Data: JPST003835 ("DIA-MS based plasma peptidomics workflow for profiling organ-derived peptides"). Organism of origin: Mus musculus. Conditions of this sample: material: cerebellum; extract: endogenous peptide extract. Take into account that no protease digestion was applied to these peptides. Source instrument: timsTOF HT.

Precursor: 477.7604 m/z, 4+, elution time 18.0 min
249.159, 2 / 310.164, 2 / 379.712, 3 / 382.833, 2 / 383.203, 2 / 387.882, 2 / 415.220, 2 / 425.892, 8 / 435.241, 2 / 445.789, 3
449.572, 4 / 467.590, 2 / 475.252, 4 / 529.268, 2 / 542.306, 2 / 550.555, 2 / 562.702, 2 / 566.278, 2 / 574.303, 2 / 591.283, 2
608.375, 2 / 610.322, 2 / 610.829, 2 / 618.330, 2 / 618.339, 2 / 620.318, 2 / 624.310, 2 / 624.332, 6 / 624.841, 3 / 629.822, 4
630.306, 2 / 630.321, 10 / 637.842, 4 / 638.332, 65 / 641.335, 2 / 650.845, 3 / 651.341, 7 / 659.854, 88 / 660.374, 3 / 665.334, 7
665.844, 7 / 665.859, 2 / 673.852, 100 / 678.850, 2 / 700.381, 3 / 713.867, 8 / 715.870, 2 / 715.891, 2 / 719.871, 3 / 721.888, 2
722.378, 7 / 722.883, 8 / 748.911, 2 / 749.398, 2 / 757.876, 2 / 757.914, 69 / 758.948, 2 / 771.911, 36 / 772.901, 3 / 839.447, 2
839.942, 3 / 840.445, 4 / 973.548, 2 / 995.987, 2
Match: RKGNYSERVGAGAPVYLA
Chance of being right: 90%
Other candidates: none found
Mods: none
Mass error: +5.8 ppm
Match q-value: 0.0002
Neutral mass: 1907.012 Da
Order taken from the database: R1-G10, A11-G12, Y16-A18
Interpreted peaks: b10++ = 574.30 | b10+++ = 383.20 | b12++ = 638.33 | b12+++ = 425.89 | b13++ = 673.85 | b13+++ = 449.57 | b14++ = 722.38 | b15++ = 771.91 | b12-NH3++ = 629.82 | b13-NH3++ = 665.33 | b14-NH3++ = 713.87 | b14++ 13C = 722.88